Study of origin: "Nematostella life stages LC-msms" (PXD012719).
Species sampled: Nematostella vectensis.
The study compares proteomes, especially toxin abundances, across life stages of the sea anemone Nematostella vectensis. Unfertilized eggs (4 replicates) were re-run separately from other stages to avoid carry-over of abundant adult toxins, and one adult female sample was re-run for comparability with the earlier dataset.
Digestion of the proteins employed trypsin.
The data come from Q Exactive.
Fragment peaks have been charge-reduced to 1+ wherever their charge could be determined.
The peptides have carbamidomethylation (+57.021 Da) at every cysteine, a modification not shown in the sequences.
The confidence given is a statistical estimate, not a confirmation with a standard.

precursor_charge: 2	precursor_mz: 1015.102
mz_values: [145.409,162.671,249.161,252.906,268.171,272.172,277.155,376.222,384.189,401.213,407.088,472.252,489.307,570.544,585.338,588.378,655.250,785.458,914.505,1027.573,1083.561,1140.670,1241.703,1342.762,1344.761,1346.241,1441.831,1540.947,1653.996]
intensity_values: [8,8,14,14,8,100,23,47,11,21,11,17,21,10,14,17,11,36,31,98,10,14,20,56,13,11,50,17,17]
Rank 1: YLVLVVTTLLESLIAEPR
Probability correct: 0.99
Formula: C95H161N21O27; Matched intensity: 83%; Organism: Nematostella vectensis; Residues whose order the peaks leave open: Y1-L2, S12-L13, P17-R18
Peak assignments: 272.17 -> y2, 401.21 -> y3, 472.25 -> y4, 585.34 -> y5, 785.46 -> y7, 914.51 -> y8, 1027.57 -> y9, 1140.67 -> y10, 1241.70 -> y11, 1342.76 -> y12, 1441.83 -> y13, 1654.00 -> y15, 277.16 -> b2, 376.22 -> b3, 489.31 -> b4, 588.38 -> b5, 384.19 -> y3-NH3, 249.16 -> a2